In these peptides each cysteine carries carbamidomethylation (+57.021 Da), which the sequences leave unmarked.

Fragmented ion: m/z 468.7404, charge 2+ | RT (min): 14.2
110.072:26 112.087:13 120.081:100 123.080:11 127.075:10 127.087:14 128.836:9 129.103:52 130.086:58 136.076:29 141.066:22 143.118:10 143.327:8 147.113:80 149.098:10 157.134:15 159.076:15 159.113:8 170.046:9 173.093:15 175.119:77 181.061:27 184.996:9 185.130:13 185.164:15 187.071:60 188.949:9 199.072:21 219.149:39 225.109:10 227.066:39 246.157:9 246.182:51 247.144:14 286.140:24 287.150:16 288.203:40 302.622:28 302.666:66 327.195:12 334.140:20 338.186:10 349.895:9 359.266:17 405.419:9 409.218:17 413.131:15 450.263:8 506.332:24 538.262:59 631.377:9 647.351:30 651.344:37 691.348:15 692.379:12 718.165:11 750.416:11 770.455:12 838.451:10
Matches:
* ADVLEAYR 90%
Modifications: none | Theoretical neutral mass: 935.4712 Da | Mass error: -5.3 ppm | Matched intensity: 25% | Residues whose order the peaks leave open: A1-D2
Identified fragments:
112.087  imm(R-NH3)
136.076  imm(Y)
159.076  a(2)
175.119  y(1)
187.071  b(2)
286.140  b(3)
338.186  y(2)
409.218  y(3)
538.262  y(4)
651.344  y(5)
750.416  y(6)

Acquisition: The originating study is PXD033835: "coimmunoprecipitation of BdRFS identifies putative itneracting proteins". Derived from Brachypodium distachyon. The study looks for proteins that interact with the Brachypodium distachyon Regulator of Stress and Flowering protein (BdRFS) in healthy leaf tissue. An N-terminally His-SUMO-tagged BdRFS, truncated by its first 45 residues to make it soluble, was used as bait for co-immunoprecipitation, and the eluted proteins were identified by LC-MS/MS. The proteins had been digested by trypsin. Instrument and fragmentation method: Q Exactive HF, HCD.